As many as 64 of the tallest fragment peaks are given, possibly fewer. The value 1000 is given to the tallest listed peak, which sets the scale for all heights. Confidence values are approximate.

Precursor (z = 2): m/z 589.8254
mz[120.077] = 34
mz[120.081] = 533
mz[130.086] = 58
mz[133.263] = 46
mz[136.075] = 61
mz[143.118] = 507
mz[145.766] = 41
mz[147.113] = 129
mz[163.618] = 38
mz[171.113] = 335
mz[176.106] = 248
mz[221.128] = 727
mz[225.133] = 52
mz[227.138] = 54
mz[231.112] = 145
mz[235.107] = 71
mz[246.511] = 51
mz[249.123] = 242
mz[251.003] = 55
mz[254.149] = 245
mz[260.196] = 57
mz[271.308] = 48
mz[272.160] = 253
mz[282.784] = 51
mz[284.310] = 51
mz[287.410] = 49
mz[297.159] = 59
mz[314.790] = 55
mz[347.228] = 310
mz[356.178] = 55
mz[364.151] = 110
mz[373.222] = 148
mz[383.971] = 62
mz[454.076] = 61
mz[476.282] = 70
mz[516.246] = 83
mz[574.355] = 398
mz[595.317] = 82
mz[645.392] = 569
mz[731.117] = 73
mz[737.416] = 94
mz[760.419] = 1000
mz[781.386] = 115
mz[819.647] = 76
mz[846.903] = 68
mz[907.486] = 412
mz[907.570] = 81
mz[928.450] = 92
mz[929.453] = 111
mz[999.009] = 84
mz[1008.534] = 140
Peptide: GLTFDAGGISIK
P(correct): 99%
PTMs: none
Formula: C53H87N13O17
Theoretical neutral mass: 1177.6343 Da
Error: +1.7 ppm
Cleavages seen: 8 of 11
Source protein: Probable cytosol aminopeptidase (pepA, A0A2K8U783)
Species: Candidatus Thiodictyon
Neutral mass: 1177.636 Da
Residues the ladder does not order: G1-L2, G7-I9
Peak annotations: {"F immonium": 120.081, "y1-NH3": 130.086, "a2": 143.118, "y1": 147.113, "b2": 171.113, "internal TF-CO": 221.128, "internal TF-H2O": 231.112, "internal TF": 249.123, "b3-H2O": 254.149, "y2": 260.196, "b3": 272.160, "y3": 347.228, "internal TFD": 364.151, "b5-H2O": 516.246, "y6": 574.355, "y7": 645.392, "y8": 760.419, "y9": 907.486, "y10": 1008.534}

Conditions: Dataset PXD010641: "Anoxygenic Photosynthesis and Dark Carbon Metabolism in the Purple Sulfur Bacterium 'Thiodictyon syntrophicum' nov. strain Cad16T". The sample analysed here came from Candidatus Thiodictyon syntrophicum str. Cad16. Experimental condition: strain: Cad16T; genome: GCA_002813775.1; material: cells from in situ dialysis bag culture; medium: autotrophic Pfennig's medium II; setting: Lake Cadagno chemocline, in situ. Digestion: trypsin. Mass spectrometer: Q Exactive. Fragmentation method: HCD.